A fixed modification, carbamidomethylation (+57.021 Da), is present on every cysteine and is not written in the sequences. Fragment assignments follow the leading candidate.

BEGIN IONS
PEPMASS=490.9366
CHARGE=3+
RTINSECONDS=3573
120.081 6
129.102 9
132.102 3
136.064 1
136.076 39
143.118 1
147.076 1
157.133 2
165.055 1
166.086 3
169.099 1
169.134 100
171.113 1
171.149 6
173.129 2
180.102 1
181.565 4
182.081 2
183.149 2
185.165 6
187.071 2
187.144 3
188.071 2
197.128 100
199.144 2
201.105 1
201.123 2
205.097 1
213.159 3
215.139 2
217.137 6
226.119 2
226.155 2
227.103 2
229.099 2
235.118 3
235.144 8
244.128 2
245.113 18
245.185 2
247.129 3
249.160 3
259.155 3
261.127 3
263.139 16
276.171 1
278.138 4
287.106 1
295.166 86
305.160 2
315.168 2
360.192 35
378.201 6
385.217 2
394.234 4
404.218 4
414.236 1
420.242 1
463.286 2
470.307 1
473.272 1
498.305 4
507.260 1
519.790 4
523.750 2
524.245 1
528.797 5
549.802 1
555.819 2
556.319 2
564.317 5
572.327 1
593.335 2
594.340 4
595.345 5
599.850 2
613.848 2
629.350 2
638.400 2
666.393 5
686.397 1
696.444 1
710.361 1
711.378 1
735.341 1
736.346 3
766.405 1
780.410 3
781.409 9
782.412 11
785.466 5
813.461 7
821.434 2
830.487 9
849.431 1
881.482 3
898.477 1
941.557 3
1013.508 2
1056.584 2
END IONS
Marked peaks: 245.113 is y2 | 385.217 is b3 | 498.305 is b4 | 666.393 is b6 | 813.461 is b7 | 941.557 is b8 | 1056.584 is b9 | 528.797 is b9++ | 564.317 is b10++ | 613.848 is b11++ | 227.103 is y2-H2O | 120.081 is b2-NH3++ | 519.790 is b9-H2O++ | 470.307 is a4 | 638.400 is a6 | 785.466 is a7
Candidate peptides: {"VRELPAFKDAVPE": "highly likely, 90%"}
PTMs: none
Formula: C67H107N17O20
Theoretical neutral mass: 1469.7878 Da
Backbone bonds with an ion: 8 of 12
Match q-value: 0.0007
Protein match: Protein unc-13 homolog C (UNC13C, Q8NB66)
Neutral mass: 1469.788 Da
Peptide ends: one end was not made by the enzyme
Order not fixed by the main ion series: V1-E3, P5-A6, P12-E13

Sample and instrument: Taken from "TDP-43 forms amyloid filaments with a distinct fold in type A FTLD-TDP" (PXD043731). The sample originates from Homo sapiens. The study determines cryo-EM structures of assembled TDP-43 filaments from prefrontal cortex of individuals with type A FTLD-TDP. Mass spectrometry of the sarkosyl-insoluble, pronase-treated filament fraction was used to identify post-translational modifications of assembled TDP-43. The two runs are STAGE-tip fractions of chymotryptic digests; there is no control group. Digestion enzyme: chymotrypsin. Instrument: Orbitrap Eclipse (fragmentation by HCD).